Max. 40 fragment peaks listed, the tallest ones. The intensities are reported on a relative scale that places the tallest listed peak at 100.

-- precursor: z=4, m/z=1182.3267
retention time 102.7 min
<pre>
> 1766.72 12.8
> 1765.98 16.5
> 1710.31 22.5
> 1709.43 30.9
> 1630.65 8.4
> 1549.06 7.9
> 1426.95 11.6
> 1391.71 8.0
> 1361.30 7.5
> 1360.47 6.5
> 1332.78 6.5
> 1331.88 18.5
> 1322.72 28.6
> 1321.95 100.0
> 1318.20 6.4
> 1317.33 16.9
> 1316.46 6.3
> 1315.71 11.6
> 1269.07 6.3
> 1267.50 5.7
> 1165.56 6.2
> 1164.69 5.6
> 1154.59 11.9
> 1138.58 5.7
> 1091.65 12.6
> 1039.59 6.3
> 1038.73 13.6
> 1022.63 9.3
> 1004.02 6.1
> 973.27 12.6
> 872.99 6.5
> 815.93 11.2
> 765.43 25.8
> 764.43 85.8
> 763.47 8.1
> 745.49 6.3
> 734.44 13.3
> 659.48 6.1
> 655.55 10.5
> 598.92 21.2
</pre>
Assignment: [+304.2071]-SAPNYC[+57.0215]GEFDNAGGMMSVDETLMC[+57.0215]SFQILK[+304.2071]PSEK[+304.2071] [strong]
Mods: a TMTpro tag on the N-terminus, carbamidomethylation on C6, carbamidomethylation on C24, a TMTpro tag on K30 and a TMTpro tag on K34; Precursor error: +1.3 ppm; Backbone bonds with an ion: 7 of 33; Source protein: Serine/threonine-protein phosphatase PP1-beta catalytic subunit (PPP1CB, P62140); Location: 267-300; Organism: Homo sapiens; Cleavage: one end was not made by the enzyme
Fragment annotation: 764.43: y4, 598.92: y5++, 655.55: y6++, 973.27: y11++, 1549.06: y22++, 1630.65: b12, 815.93: b12++, 1004.02: b16++, 1154.59: b19++, 1391.71: b23++, 1709.43: b28++, 1765.98: b29++, 1165.56: b8-H2O, 1038.73: y12++ or b17-H2O++, 1317.33: y17++ or b22-H2O++, 765.43: y4 iso1

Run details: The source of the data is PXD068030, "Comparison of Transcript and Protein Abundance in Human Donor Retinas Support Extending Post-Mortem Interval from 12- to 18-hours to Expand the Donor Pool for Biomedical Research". The biological material was derived from Homo sapiens. Experimental condition: material: retina (macular punch inferior to fovea); mixed in multiplex: post-mortem interval 12 h and 18 h, 7 donors; fraction: high pH fraction 31% acetonitrile. Enzymatic digestion was performed using trypsin. Instrument: Orbitrap Eclipse, CID. Fragment m/z values are accurate only to about 0.5.